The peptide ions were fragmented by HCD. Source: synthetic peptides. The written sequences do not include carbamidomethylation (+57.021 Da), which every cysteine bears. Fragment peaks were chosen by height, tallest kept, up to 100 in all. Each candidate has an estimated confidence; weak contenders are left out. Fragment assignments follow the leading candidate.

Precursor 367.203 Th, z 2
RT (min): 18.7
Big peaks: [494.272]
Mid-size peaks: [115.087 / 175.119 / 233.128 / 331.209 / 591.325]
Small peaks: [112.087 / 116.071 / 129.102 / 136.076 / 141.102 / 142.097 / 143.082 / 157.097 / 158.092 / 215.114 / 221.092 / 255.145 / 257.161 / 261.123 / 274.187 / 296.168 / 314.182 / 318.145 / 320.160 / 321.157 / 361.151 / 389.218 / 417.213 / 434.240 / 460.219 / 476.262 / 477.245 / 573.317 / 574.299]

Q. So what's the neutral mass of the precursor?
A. Taking the proton mass 1.00728 off the m/z and then multiplying by 2 gives 732.391 Da.

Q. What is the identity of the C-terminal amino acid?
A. Arginine, i.e. R.

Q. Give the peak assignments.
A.
- R-NH3 immonium, 112.09
- a_2, 115.09
- GV-CO internal, 129.10
- Y immonium, 136.08
- b_2, 143.08
- GV internal, 157.10
- y_1-NH3, 158.09
- y_1, 175.12
- YG internal, 221.09
- PY-CO internal, 233.13
- y_2-NH3, 257.16
- PY internal, 261.12
- y_2, 274.19
- y_5^2+, 296.17
- y_3-NH3, 314.18
- PYG internal, 318.15
- YGV internal, 320.16
- y_3, 331.21
- PYGV internal, 417.21
- b_5, 460.22
- y_4-H2O, 476.26
- y_4-NH3, 477.25
- y_4, 494.27
- y_5-NH3, 574.30
- y_5, 591.33

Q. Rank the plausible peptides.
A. AAPYGVR
Certainty: high, 99%

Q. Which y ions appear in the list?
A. y1, y2, y3, y4 and y5.